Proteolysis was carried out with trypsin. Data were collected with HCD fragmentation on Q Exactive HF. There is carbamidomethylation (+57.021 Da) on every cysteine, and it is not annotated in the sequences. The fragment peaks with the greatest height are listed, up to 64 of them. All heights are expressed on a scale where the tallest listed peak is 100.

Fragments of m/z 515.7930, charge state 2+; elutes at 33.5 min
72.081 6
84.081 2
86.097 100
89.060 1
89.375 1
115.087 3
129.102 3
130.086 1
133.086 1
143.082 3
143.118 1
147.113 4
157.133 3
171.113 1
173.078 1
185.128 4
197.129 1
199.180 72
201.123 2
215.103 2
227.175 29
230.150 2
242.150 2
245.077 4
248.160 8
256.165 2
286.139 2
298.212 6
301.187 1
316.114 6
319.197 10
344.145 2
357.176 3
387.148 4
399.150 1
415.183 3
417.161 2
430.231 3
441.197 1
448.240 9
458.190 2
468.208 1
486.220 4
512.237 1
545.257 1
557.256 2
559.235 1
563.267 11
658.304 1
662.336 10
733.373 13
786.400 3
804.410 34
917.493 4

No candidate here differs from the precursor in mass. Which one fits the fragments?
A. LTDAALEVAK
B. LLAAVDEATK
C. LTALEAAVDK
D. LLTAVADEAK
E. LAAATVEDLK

B - LLAAVDEATK. Matched b and y ions by option: 2 for A, 11 for B, 2 for C, 4 for D and 4 for E.

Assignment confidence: 0.99
Peaks accounted for:
147.113 y1
248.160 y2
319.197 y3
448.240 y4
563.267 y5
662.336 y6
733.373 y7
804.410 y8
917.493 y9
227.175 b2
298.212 b3
129.102 y1-H2O
130.086 y1-NH3
230.150 y2-H2O
301.187 y3-H2O
430.231 y4-H2O
545.257 y5-H2O
786.400 y8-H2O
199.180 a2
115.087 int AA-CO
143.082 int AA
143.118 int AV-CO
157.133 int LA-CO
171.113 int AV
185.128 int LA
215.103 int VD
242.150 int AAV
245.077 int DE
256.165 int LAA
286.139 int AVD
316.114 int DEA
344.145 int VDE
357.176 int AAVD
415.183 int AVDE
417.161 int DEAT
72.081 imm(V)
84.081 imm(K-NH3)
86.097 imm(L/I)